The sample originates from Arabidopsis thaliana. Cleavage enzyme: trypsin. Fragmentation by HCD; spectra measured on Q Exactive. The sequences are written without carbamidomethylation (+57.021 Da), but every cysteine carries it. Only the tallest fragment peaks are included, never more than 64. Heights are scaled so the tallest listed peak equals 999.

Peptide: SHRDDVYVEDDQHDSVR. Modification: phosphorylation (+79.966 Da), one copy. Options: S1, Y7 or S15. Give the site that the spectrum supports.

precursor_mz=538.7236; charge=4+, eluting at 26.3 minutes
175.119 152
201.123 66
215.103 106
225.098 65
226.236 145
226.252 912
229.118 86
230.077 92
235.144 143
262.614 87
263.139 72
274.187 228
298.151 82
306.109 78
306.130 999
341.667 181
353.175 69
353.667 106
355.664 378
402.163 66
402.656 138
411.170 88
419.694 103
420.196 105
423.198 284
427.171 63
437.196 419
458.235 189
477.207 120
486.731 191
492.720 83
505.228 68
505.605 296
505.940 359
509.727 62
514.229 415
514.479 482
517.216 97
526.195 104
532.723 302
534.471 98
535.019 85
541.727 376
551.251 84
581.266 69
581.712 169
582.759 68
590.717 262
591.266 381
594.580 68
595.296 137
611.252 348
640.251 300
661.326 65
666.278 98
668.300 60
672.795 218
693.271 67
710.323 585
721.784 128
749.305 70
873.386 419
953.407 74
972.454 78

S15, not Y7, is consistent with b7²⁺ at 437.196, y10²⁺ at 640.251 and b7 at 873.386. Agreement with b5²⁺ at 306.130, b7²⁺ at 437.196 and b6 at 710.323 is found for S15 but not for S1. The modification sits at S15, so the peptide is SHRDDVYVEDDQHDS[Phospho]VR.

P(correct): 0.99
Identified fragments:
306.130  b5²⁺
710.323  b6
514.479  prec-H3PO4⁴⁺ iso1
437.196  b7²⁺
873.386  b7
514.229  prec-H3PO4⁴⁺
591.266  y10-H3PO4²⁺
355.664  b6²⁺
541.727  y9-H3PO4²⁺
611.252  b5
640.251  y10²⁺
590.717  y9²⁺
274.187  y2
672.795  y11-H3PO4²⁺
486.731  b8²⁺
458.235  y4-H3PO4
581.712  y9-H2O²⁺
175.119  y1
235.144  int. VY-CO
402.656  y6-NH3²⁺
595.296  y5-H3PO4
721.784  y11²⁺
477.207  y8-H3PO4²⁺
215.103  int. DV
420.196  y7-H3PO4²⁺ iso1
526.195  y8²⁺
419.694  y7-H3PO4²⁺
666.278  b11²⁺
534.471  prec-NH3⁴⁺
411.170  y6²⁺
229.118  int. VE
551.251  b9²⁺
298.151  y5-H3PO4²⁺
972.454  b8
953.407  y8-H3PO4
263.139  int. VY
693.271  y5
402.163  y6-H2O²⁺
201.123  int. VE-CO
225.098  b2
427.171  y10³⁺